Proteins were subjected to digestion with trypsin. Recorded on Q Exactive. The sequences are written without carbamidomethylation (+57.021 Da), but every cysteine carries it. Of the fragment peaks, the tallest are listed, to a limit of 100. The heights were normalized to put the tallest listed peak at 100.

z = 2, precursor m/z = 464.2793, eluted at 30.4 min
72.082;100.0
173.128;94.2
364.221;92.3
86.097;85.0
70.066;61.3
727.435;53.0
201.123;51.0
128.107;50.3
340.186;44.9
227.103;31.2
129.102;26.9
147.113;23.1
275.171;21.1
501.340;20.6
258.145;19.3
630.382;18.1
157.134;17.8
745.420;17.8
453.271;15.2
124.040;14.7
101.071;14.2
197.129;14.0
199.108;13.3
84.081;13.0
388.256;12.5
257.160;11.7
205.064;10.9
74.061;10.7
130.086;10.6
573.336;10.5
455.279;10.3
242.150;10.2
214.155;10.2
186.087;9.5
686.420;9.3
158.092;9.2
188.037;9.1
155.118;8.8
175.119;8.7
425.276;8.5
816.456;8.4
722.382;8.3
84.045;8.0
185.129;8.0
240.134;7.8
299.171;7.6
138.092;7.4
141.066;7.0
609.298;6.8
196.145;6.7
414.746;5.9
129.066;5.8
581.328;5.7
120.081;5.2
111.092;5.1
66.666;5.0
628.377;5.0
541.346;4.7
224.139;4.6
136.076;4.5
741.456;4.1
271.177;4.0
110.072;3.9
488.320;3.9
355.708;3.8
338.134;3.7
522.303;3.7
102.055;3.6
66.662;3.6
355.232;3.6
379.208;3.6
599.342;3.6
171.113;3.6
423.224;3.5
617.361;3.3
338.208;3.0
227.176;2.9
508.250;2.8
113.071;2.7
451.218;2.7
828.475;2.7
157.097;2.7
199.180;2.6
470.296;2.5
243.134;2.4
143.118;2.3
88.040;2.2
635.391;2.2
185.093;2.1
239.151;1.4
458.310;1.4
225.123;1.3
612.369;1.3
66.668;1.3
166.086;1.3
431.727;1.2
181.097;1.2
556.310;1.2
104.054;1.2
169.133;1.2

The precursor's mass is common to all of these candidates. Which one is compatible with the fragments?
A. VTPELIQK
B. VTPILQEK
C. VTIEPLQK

A - VTPELIQK.

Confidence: 99%
Explained peaks: y1 (147.113), y2 (275.171), y3 (388.256), y4 (501.340), y5 (630.382), y6 (727.435), y6++ (364.221), y7 (828.475), y7++ (414.746), b2 (201.123), y1-H2O (129.102), y1-NH3 (130.086), y2-H2O (257.160), y2-NH3 (258.145), y5-H2O (612.369), y6-NH3++ (355.708), a2 (173.128), prec-H2O++ (455.279), int TP-CO (171.113), int TP-H2O (181.097), int TP (199.108), int LI-CO (199.180), int IQ-CO (214.155), int EL-H2O (225.123), int PE (227.103), int LI (227.176), int IQ (242.150), int EL (243.134), int PEL (340.186), int LIQ (355.232), int PELI (453.271), int PELIQ (581.328), immonium P (70.066), immonium V (72.082), immonium T (74.061), immonium E-H2O (84.045), immonium K-NH3 (84.081), immonium L/I (86.097), immonium Q (101.071), immonium E (102.055)